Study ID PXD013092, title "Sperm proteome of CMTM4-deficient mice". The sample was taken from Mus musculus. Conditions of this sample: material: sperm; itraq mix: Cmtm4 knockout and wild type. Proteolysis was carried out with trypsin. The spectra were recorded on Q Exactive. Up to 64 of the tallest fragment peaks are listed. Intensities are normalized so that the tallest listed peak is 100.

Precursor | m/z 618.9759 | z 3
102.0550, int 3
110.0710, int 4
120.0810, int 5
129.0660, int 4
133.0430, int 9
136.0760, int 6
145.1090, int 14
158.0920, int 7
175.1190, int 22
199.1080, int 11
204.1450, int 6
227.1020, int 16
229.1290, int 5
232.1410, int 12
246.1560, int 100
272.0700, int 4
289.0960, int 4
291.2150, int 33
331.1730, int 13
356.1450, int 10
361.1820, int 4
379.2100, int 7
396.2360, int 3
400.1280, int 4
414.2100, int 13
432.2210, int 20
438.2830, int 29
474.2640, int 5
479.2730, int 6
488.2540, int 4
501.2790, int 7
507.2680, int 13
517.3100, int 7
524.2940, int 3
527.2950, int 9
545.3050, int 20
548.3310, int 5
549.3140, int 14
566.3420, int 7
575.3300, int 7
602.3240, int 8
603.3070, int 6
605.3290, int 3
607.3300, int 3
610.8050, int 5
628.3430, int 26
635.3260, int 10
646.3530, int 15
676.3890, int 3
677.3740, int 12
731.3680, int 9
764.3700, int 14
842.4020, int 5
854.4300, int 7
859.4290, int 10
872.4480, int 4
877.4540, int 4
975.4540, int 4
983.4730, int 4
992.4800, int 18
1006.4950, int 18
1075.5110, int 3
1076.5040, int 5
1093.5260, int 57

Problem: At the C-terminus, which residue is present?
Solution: Lysine, symbol K.

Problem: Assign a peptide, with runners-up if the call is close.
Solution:
1) [+144.1021]-ADTLTPEEC[+57.0215]QQFK[+144.1021] 99%

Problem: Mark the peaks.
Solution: {"102.0550": "imm(E)", "120.0810": "imm(F)", "133.0430": "imm(C(cam))", "145.1090": "tag ion", "291.2150": "y1", "331.1730": "b2", "356.1450": "int PEE", "414.2100": "b3-H2O", "432.2210": "b3", "438.2830": "y2", "517.3100": "a4", "527.2950": "b4-H2O", "545.3050": "b4", "548.3310": "y3-H2O", "549.3140": "y3-NH3", "566.3420": "y3", "628.3430": "b5-H2O", "646.3530": "b5", "676.3890": "y4-H2O", "677.3740": "y4-NH3", "854.4300": "y5", "872.4480": "b7", "983.4730": "y6"}

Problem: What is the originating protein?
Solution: Septin-7 (Septin7, O55131), residues 195 to 207.

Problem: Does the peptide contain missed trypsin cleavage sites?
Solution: Count: 0.